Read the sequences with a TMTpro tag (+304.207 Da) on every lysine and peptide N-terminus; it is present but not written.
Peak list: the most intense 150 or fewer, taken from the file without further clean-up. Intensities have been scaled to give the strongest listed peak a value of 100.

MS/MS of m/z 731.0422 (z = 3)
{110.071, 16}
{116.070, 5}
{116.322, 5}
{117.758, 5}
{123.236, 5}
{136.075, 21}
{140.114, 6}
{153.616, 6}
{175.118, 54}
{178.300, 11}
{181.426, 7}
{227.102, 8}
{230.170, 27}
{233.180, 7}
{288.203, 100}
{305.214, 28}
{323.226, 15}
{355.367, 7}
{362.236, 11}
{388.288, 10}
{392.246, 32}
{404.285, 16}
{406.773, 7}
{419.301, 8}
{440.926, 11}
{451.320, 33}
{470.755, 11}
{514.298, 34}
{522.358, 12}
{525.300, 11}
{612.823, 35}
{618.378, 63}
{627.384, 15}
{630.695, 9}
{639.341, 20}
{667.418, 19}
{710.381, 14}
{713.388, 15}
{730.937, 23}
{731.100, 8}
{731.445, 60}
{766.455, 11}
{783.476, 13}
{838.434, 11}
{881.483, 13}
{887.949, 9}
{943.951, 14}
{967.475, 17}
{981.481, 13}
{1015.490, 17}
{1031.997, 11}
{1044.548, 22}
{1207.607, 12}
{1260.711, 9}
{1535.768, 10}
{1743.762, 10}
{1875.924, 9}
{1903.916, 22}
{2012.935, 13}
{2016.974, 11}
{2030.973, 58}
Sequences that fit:
1. GYNAQEYYDRIPELR: 99%
PTMs: only the fixed ones; Chemical formula: C92[13C]7H148N24[15N]2O30; Matched intensity: 50%; Cleavages seen: 12 of 14; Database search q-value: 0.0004; Order taken from the database: Y7-D9
What each peak is:
  136.075 Imm-Y
  175.118 y1
  227.102 internal PE
  288.203 y2
  305.214 cleaved tag
  362.236 b1
  392.246 y6^2+
  514.298 y4
  525.300 b2
  612.823 y9^2+
  627.384 y5
  639.341 b3
  710.381 b4
  766.455 y6-NH3
  783.476 y6
  838.434 b5
  881.483 y7-NH3
  887.949 b12^2+
  943.951 b13-NH3^2+
  967.475 b6
  1044.548 y8-NH3
  1207.607 y9-NH3
  1535.768 y12-NH3
  1875.924 a13
  1903.916 b13
  2016.974 b14

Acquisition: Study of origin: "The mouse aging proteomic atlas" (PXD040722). In terms of species, the sample is from Mus musculus. Sample details: strain: C57BL/6J; genotype: wild type; mixed in run: ages 6, 15, 24 and 30 months. Digestion of the proteins employed trypsin. Acquisition was done on Orbitrap Fusion Lumos.